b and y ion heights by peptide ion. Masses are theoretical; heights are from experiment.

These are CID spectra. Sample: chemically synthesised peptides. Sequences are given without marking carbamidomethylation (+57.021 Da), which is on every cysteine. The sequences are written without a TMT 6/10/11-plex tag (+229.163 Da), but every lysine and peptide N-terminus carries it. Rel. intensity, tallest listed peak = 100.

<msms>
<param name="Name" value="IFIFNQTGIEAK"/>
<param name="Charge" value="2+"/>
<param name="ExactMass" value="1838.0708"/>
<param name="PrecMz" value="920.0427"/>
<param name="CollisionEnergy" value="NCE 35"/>
<mz_array>343.254 376.276 447.313 490.323 576.355 603.407 689.440 746.461 748.919 750.475 847.509 864.518 975.567 992.577 1089.610 1093.624 1150.646 1236.679 1263.730 1349.763 1392.772 1463.810 1496.831</mz_array>
<intensity_array>48.0 35.0 58.0 92.0 52.0 85.0 13.0 65.0 1.0 51.0 70.0 38.0 27.0 47.0 68.0 29.0 21.0 100.0 30.0 38.0 36.0 17.0 58.0</intensity_array>
<assignment>"b(1)" "y(1)" "y(2)" "b(2)" "y(3)" "b(3)" "y(4)" "y(5)" "y(11)^2" "b(4)" "y(6)" "b(5)" "y(7)" "b(6)" "y(8)" "b(7)" "b(8)" "y(9)" "b(9)" "y(10)" "b(10)" "b(11)" "y(11)"</assignment>
</msms>

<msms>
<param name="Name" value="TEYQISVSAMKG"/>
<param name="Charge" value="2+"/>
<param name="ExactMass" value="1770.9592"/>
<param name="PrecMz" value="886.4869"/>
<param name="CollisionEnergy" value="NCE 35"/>
<mz_array>331.218 411.241 433.297 460.260 511.299 564.338 623.324 635.375 656.860 721.382 722.407 751.382 821.475 848.971 864.466 908.507 951.498 1021.591 1050.567 1137.599 1149.650 1208.636 1312.713 1339.677 1441.756</mz_array>
<intensity_array>4.0 1.0 17.0 17.0 3.0 15.0 15.0 25.0 6.0 7.0 40.0 52.0 27.0 85.0 100.0 45.0 16.0 24.0 13.0 8.0 16.0 6.0 21.0 7.0 7.0</intensity_array>
<assignment>"b(1)" "y(6)^2" "y(2)" "b(2)" "y(8)^2" "y(3)" "b(3)" "y(4)" "y(10)^2" "y(11)^2" "y(5)" "b(4)" "y(6)" "b(11)^2" "b(5)" "y(7)" "b(6)" "y(8)" "b(7)" "b(8)" "y(9)" "b(9)" "y(10)" "b(10)" "y(11)"</assignment>
</msms>

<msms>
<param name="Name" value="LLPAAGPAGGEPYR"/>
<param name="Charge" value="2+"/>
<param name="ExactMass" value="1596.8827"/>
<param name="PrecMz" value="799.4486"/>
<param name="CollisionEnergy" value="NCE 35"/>
<mz_array>343.254 435.235 456.338 571.783 624.428 628.325 678.321 695.465 752.487 846.410 903.432 920.577 974.469 1045.506 1142.559 1163.662 1255.643 1423.778</mz_array>
<intensity_array>28.0 10.0 37.0 2.0 5.0 2.0 2.0 7.0 4.0 5.0 11.0 2.0 6.0 4.0 100.0 15.0 19.0 2.0</intensity_array>
<assignment>"b(1)" "y(3)" "b(2)" "y(12)^2" "b(4)" "y(13)^2" "y(6)" "b(5)" "b(6)" "y(8)" "y(9)" "b(8)" "y(10)" "y(11)" "y(12)" "b(11)" "y(13)" "b(13)"</assignment>
</msms>

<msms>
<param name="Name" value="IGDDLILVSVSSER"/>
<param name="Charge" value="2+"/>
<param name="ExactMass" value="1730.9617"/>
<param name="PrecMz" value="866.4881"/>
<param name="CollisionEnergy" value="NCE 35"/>
<mz_array>343.254 391.194 400.276 478.226 515.303 577.294 630.330 664.326 666.854 743.414 763.394 856.498 876.479 969.582 989.563 1068.650 1102.647 1155.682 1217.674 1254.751 1332.701 1341.783 1389.722 1557.857</mz_array>
<intensity_array>13.0 1.0 8.0 6.0 74.0 4.0 95.0 29.0 2.0 34.0 21.0 26.0 22.0 44.0 21.0 37.0 100.0 9.0 83.0 3.0 9.0 4.0 41.0 11.0</intensity_array>
<assignment>"b(1)" "y(3)" "b(2)" "y(4)" "b(3)" "y(5)" "b(4)" "y(6)" "y(12)^2" "b(5)" "y(7)" "b(6)" "y(8)" "b(7)" "y(9)" "b(8)" "y(10)" "b(9)" "y(11)" "b(10)" "y(12)" "b(11)" "y(13)" "b(13)"</assignment>
</msms>

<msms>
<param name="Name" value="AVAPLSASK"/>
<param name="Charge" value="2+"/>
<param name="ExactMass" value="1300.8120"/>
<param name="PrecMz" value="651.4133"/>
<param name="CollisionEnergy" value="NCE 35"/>
<mz_array>301.207 376.276 400.276 416.260 451.779 463.308 471.313 501.313 534.345 568.366 621.377 681.450 734.461 768.482 831.514 839.519 902.551 926.551 1001.619</mz_array>
<intensity_array>30.0 21.0 49.0 4.0 2.0 14.0 69.0 3.0 11.0 4.0 22.0 9.0 5.0 9.0 100.0 6.0 42.0 6.0 19.0</intensity_array>
<assignment>"b(1)" "y(1)" "b(2)" "y(6)^2" "y(7)^2" "y(2)" "b(3)" "y(8)^2" "y(3)" "b(4)" "y(4)" "b(5)" "y(5)" "b(6)" "y(6)" "b(7)" "y(7)" "b(8)" "y(8)"</assignment>
</msms>